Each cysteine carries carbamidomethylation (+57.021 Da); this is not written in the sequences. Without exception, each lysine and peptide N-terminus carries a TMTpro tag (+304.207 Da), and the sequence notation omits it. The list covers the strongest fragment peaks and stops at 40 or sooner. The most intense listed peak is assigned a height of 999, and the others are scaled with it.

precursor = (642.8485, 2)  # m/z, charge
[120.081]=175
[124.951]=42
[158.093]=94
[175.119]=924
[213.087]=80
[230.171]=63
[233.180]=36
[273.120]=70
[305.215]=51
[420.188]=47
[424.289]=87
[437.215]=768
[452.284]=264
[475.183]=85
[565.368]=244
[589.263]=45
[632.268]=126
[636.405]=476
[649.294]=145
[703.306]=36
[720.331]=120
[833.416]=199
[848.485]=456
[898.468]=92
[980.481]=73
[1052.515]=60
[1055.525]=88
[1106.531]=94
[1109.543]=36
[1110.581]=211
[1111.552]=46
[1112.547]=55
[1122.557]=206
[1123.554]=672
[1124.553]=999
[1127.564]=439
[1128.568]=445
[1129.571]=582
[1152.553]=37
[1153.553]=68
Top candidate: FLAPDFDR
Certainty: 0.99
Modified residues: only the fixed ones
Chemical formula: C54[13C]7H90N12[15N]2O16
Calculated mass: 1283.6835 Da
Backbone bonds with an ion: 5 of 7
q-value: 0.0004
Observed mass: 1283.682 Da
Stretches of unproven order: P4-D5, F6-D7
Labelled peaks:
[120.081]=175 immonium F
[124.951]=42 none
[158.093]=94 y1-17
[175.119]=924 y1
[213.087]=80 int. PD
[230.171]=63 none
[233.180]=36 none
[273.120]=70 y2-17
[305.215]=51 intact tag
[420.188]=47 y3-17
[424.289]=87 a1
[437.215]=768 y3
[452.284]=264 b1
[475.183]=85 int. PDFD
[565.368]=244 b2
[589.263]=45 none
[632.268]=126 y5-17
[636.405]=476 b3
[649.294]=145 y5
[703.306]=36 y6-17
[720.331]=120 y6
[833.416]=199 y7
[848.485]=456 b5
[898.468]=92 none
[980.481]=73 none
[1052.515]=60 none
[1055.525]=88 none
[1106.531]=94 none
[1109.543]=36 none
[1110.581]=211 b7
[1111.552]=46 none
[1112.547]=55 none
[1122.557]=206 none
[1123.554]=672 none
[1124.553]=999 none
[1127.564]=439 none
[1128.568]=445 none
[1129.571]=582 none
[1152.553]=37 none
[1153.553]=68 none

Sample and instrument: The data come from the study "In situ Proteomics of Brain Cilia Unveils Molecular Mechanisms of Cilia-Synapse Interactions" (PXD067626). Sample from Mus musculus. Sample conditions: extract: streptavidin-enriched biotinylated proteins; fraction: fraction 6. enzyme=trypsin. Fragmentation used: HCD.